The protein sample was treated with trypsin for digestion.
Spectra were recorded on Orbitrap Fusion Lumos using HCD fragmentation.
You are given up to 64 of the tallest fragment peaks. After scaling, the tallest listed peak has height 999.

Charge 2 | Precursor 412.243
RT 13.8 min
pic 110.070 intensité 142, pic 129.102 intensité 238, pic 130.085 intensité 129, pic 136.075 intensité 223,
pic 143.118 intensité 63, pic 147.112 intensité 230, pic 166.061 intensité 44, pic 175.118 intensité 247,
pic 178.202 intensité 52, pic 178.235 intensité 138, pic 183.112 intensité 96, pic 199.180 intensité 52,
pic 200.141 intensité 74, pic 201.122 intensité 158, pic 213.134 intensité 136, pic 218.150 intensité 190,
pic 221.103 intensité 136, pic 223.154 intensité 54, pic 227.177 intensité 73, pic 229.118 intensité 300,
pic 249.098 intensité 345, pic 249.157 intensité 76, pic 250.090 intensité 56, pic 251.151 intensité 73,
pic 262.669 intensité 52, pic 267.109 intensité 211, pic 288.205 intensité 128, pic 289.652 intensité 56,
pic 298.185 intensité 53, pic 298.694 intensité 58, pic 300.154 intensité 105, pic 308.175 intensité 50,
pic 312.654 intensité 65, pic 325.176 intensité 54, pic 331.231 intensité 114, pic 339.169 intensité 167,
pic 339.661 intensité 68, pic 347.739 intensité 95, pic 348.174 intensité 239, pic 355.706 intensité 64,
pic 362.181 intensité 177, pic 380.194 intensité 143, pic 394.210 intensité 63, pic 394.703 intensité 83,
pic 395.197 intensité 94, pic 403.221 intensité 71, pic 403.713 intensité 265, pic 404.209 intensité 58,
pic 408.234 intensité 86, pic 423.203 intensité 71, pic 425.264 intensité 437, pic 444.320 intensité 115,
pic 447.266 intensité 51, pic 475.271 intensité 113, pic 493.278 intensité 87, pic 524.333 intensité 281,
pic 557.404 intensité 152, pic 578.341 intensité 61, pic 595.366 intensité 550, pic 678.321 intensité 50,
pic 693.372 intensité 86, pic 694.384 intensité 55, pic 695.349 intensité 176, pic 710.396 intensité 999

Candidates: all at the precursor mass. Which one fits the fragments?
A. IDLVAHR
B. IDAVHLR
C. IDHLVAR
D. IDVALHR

It is B, IDAVHLR.

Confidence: confident
Peak labels: immonium H 110.070; y1 175.118; a2 201.122; internal HL-CO 223.154; b2 229.118; internal HL 251.151; y4^2 262.669; y2 288.205; y5^2 298.185; b3 300.154; internal AVH 308.175; y6^2 355.706; y3-NH3 408.234; y3 425.264; y4 524.333; y5-NH3 578.341; y5 595.366; y6-NH3 693.372; y6 710.396